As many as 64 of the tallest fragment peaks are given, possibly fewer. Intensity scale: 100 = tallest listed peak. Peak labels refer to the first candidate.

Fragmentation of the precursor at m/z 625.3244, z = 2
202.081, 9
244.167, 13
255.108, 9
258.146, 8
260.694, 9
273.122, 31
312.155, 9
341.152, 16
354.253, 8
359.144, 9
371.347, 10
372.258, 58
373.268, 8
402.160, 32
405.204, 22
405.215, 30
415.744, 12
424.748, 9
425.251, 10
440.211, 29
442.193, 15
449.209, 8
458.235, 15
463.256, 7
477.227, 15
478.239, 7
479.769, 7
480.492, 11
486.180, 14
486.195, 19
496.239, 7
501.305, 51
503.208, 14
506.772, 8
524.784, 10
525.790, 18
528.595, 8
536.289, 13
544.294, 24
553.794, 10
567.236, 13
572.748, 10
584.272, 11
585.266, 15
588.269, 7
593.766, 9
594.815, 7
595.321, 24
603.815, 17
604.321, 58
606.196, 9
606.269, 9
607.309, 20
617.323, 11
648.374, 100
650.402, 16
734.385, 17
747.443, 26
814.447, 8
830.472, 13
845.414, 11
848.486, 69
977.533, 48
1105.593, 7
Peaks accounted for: y(2) +PK (244.17) | y(3) +K (372.26) | y(4) +E (501.31) | y(5) +F (648.37) | y(6) +V (747.44) | y(7) +T (848.49) | y(7)²⁺ (424.75) | y(8) +E (977.53) | y(9)²⁺ +A (524.78) | y(10) +G (1105.59) | b(2) +(+43.01)-TG (202.08) | b(3) +A (273.12) | b(4) +E (402.16) | b(5) +T (503.21) | y(3)-H2O (354.25) | y(7)-H2O (830.47) | y(7)-H2O²⁺ (415.74) | y(10)-H2O²⁺ (544.29) | b(3)-H2O (255.11) | b(6)-H2O (584.27) | EK internal (258.15) | FEK internal (405.22)
Assignment: (+43.01)-TGAETVFEKPK 85%; or something else 15%
Modifications: carbamylation on the N-terminus; Theoretical neutral mass: 1248.6350 Da; Error: -0.6 ppm; Intensity explained: 51%; Cleavages seen: 9 of 10

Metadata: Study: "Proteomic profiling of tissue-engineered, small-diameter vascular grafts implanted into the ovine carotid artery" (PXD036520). The material is from Ovis aries. Proteins were cut into peptides with trypsin. The instrument used was timsTOF Pro.